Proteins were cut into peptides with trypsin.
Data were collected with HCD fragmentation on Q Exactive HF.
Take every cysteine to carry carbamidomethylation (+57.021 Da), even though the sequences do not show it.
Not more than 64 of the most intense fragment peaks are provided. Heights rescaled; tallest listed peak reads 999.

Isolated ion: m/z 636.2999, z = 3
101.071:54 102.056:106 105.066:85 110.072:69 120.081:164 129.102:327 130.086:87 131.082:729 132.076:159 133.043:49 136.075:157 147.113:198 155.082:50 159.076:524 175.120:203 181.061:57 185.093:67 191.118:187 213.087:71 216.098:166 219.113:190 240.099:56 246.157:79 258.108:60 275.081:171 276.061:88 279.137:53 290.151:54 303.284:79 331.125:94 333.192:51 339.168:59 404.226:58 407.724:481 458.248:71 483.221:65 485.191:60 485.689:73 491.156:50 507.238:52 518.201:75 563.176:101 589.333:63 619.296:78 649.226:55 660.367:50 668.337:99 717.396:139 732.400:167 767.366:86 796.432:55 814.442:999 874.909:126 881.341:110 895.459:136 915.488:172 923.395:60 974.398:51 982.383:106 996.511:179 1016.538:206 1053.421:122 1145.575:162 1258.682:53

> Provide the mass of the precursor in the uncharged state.
1905.878 Da, i.e. (m/z − 1.00728) × 3.

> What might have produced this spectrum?
SASQDCIETTPGAQEGKK - 99%

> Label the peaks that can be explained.
101.071 (imm(Q)); 102.056 (imm(E)); 129.102 (y1-H2O); 130.086 (y1-NH3); 131.082 (a2); 133.043 (imm(C(cam))); 147.113 (y1); 155.082 (int PG); 159.076 (b2); 216.098 (int SQ); 240.099 (int QE-H2O); 258.108 (int QE); 331.125 (int SQD); 407.724 (y8++); 458.248 (y9++); 483.221 (int PGAQE); 491.156 (int SQDC); 589.333 (y5); 649.226 (b6); 660.367 (y6); 767.366 (y14++); 796.432 (y8-H2O); 814.442 (y8); 874.909 (y16++); 915.488 (y9); 1016.538 (y10); 1145.575 (y11)
Apparently also in the isolation window: NCTYTQVQTR [z=2] - 175.120 (y1); 275.081 (b2); 404.226 (y3); 732.400 (y6); 895.459 (y7); 996.511 (y8)